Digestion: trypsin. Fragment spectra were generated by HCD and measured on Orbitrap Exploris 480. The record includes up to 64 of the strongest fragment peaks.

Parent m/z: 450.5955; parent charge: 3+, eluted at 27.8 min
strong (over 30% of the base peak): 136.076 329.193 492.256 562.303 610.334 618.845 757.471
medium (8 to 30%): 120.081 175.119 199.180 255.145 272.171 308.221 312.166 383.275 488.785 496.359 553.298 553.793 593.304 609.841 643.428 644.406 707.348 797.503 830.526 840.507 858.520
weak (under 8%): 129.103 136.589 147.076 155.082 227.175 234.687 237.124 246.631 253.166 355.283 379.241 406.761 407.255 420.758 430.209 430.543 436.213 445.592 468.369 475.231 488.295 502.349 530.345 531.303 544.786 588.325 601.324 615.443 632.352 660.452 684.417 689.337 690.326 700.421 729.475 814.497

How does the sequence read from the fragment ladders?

The precursor ion at m/z 450.5955 carries charge 3+, so its neutral mass is 1348.765 Da.

The y series goes from the C-terminus, and its starting value is water plus a proton (19.018):
y1 175.119: +156.101 = R
y2 272.171: +97.052 = P
y3 329.193: +57.022 = G
y4 492.256: +163.063 = Y
y5 593.304: +101.048 = T
y6 707.348: +114.044 = N
Taking the last y ion from MH+ leaves 642.42 = a stretch of undetermined residues

We read the b series from the N-terminus, starting from a proton (1.007):
b2 227.175: +226.168 = maybe L/I + L/I
b3 383.275: +156.100 = R
b4 496.359: +113.084 = L/I
b5 643.428: +147.069 = F
b6 757.471: +114.043 = N
b7 858.520: +101.049 = T

Combined: <226.168>RLFNTYGPR. These steps give only the mass of each gap. Any L could be I.

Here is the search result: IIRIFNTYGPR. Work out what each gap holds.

II weighs 226.168, for the gap of 226.168.
The peptide's calculated mass is 1348.762 Da.

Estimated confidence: 99%
Peak annotations: 329.193 y3, 492.256 y4, 618.845 y10(2+), 136.076 immonium Y, 610.334 y10-NH3(2+), 757.471 b6, 562.303 y9(2+), 593.304 y5, 643.428 b5, 553.793 y9-NH3(2+), 609.841 y10-H2O(2+), 120.081 immonium F, 175.119 y1, 272.171 y2, 199.180 a2, 858.520 b7, 383.275 b3, 312.166 y3-NH3, 830.526 a7, 707.348 y6, 553.298 y9-H2O(2+), 496.359 b4, 255.145 y2-NH3, 840.507 b7-H2O, 531.303 int RIFN, 690.326 y6-NH3, 136.589 y2(2+), 246.631 y4(2+), 468.369 a4, 475.231 y4-NH3, 227.175 b2, 689.337 y6-H2O, 530.345 int IRIF, 729.475 a6, 379.241 b6(2+), 420.758 b7-H2O(2+), 155.082 int GP, 355.283 a3